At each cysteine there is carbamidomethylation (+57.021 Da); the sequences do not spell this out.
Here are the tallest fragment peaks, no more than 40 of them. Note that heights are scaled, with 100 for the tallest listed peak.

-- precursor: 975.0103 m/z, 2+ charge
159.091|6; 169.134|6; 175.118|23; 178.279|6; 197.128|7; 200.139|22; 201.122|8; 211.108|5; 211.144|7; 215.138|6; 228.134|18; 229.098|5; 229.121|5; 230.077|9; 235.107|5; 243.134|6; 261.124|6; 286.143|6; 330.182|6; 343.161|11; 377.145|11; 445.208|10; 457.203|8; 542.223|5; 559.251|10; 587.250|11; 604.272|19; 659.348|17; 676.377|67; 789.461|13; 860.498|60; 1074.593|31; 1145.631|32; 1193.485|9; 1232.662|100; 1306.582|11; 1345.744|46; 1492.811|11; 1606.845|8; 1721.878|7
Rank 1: LDGNGFISRQEMLEIVK
Reliability: 90%
Monoisotopic mass: 1948.0088 Da; Matched intensity: 38%; Backbone bonds with an ion: 6 of 16; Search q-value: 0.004; Measured neutral mass: 1948.006 Da; Residues the ladder does not order: L1-D2, N4-G5, R9-K17
Peak labels: 1232.662 [y10], 1345.744 [y11], 1145.631 [y9], 604.272 [b6], 1492.811 [y12], 587.250 [b6-NH3], 457.203 [b5], 201.122 [a2], 286.143 [b3], 211.108 [b2-H2O], 229.121 [b2]

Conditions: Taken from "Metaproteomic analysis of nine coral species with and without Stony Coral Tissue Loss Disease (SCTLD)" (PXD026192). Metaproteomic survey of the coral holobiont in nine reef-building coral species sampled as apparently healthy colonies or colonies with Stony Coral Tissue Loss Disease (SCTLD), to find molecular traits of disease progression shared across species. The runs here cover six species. Enzymatic digestion was performed using trypsin. Data acquired on Orbitrap Fusion Lumos.